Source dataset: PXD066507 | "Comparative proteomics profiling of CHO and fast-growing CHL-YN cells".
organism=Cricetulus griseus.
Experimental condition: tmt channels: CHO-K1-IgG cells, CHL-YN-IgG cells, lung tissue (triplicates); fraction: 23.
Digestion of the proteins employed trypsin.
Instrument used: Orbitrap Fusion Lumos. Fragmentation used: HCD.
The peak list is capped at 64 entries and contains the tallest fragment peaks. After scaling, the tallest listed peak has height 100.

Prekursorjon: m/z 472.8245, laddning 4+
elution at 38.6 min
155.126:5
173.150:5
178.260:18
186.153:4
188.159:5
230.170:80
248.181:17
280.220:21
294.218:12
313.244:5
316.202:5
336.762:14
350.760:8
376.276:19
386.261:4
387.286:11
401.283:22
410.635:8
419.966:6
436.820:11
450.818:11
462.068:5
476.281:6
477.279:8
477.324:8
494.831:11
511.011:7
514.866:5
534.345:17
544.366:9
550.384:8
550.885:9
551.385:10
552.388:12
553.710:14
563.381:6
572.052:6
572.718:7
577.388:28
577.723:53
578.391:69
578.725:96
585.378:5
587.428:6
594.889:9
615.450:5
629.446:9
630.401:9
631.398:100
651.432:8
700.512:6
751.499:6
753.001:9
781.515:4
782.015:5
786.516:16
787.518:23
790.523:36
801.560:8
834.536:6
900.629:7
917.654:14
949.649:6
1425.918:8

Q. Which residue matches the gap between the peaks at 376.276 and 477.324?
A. It works out to 101.048, which fits threonine (T) (residue mass 101.048).

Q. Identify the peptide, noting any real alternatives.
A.
  (tmt)-K(tmt)LTVK(tmt)PGTK(tmt) [near certain, 99%]

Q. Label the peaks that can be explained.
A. intact tag at 230.170 | b1++ at 294.218 | y4++ at 316.202 | b2++ at 350.760 | y1 at 376.276 | b3++ at 401.283 | b5+++ at 419.966 | b4++ at 450.818 | y2 at 477.324 | y5++ at 494.831 | y3 at 534.345 | y6++ at 544.366 | b1 at 587.428 | y7++ at 594.889 | b5++ at 629.446 | y4 at 631.398 | y8++ at 651.432 | b2 at 700.512 | b3 at 801.560 | b4 at 900.629

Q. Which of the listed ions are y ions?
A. y1, y2, y3, y4, y5, y6, y7 and y8.

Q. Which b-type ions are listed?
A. b1, b2, b3, b4 and b5.